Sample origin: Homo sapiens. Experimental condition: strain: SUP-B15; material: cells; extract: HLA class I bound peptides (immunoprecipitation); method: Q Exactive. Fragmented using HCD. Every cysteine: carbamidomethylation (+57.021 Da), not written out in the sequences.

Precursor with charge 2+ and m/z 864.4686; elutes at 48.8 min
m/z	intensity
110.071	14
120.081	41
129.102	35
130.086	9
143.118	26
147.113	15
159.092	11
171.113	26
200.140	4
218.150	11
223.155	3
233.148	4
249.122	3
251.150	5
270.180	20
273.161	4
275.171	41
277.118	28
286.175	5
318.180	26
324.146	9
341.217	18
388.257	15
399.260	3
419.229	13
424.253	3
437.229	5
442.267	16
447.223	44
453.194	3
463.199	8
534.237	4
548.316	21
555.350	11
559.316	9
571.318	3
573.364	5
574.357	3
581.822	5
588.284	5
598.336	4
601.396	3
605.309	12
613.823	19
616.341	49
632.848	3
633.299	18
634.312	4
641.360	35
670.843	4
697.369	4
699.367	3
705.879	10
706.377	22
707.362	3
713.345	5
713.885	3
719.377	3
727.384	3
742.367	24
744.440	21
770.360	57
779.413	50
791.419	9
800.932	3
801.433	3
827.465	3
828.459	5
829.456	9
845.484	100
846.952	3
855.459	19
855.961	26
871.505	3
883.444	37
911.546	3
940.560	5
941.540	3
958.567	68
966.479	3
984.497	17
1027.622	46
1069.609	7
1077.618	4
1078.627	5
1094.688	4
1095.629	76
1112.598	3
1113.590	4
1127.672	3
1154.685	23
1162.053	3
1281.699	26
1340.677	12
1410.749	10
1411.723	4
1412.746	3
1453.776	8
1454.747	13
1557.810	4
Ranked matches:
* AVFEWHITKGGNIGAK (0.99)
Chemical formula: C80H122N22O21 | Calculated mass: 1726.9155 Da | Cleavages seen: 14 of 15 | Protein's organism: Homo sapiens | Order not shown by the fragments: A1-V2
Fragment assignments: {"imm H": 110.071, "imm F": 120.081, "y1-H2O": 129.102, "y1-NH3": 130.086, "a2": 143.118, "y1": 147.113, "imm W": 159.092, "b2": 171.113, "y2-H2O": 200.140, "y2": 218.150, "internal HI-CO": 223.155, "internal FE-CO": 249.122, "internal HI": 251.150, "y3": 275.171, "internal FE": 277.118, "b3": 318.180, "internal WH": 324.146, "y4": 388.257, "a4": 419.229, "internal WHI": 437.229, "b4": 447.223, "internal FEW": 463.199, "y11^2+": 548.316, "y6": 559.316, "b11-NH3^2+": 605.309, "b11^2+": 613.823, "y7": 616.341, "y12-NH3^2+": 632.848, "b5": 633.299, "y12^2+": 641.360, "b12^2+": 670.843, "y13-NH3^2+": 697.369, "y13^2+": 705.879, "b13^2+": 727.384, "a6": 742.367, "y8": 744.440, "b6": 770.360, "y14^2+": 779.413, "b15^2+": 791.419, "y9-H2O": 827.465, "y9-NH3": 828.459, "y9": 845.484, "precursor-H2O^2+": 855.459, "precursor-NH3^2+": 855.961, "b7": 883.444, "y10-H2O": 940.560, "y10-NH3": 941.540, "y10": 958.567, "b8-H2O": 966.479, "b8": 984.497, "y11-H2O": 1077.618, "y11-H2O iso1": 1078.627, "y11": 1095.629, "b9": 1112.598, "y12": 1281.699, "b12": 1340.677, "y13": 1410.749, "b13": 1453.776, "y14": 1557.810}